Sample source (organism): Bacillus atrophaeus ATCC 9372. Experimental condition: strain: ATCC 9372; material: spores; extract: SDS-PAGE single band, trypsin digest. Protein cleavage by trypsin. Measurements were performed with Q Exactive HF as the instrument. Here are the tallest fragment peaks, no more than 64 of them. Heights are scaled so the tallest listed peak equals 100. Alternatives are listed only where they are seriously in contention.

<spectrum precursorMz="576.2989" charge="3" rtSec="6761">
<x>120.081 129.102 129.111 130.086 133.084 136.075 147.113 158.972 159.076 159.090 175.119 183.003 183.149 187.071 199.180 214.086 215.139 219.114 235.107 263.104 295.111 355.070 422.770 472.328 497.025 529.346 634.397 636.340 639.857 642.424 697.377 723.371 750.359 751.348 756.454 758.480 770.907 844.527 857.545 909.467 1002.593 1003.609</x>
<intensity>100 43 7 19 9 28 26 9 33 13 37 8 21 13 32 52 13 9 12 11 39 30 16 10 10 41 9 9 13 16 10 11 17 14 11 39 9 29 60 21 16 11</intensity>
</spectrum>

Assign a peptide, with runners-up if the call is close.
{"DAFDFEGTPIKIFAR": "confident, 99%"}

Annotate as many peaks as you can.
120.081 -> F immonium, 175.119 -> y1, 159.076 -> a2, 844.527 -> y7, 1002.593 -> y9, 422.770 -> y7++, 639.857 -> y11++, 187.071 -> b2, 697.377 -> y12++, 770.907 -> y13++, 634.397 -> y5, 129.111 -> R immonium

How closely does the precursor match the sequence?
Theoretical m/z = 576.2982, thus error = +1.3 ppm.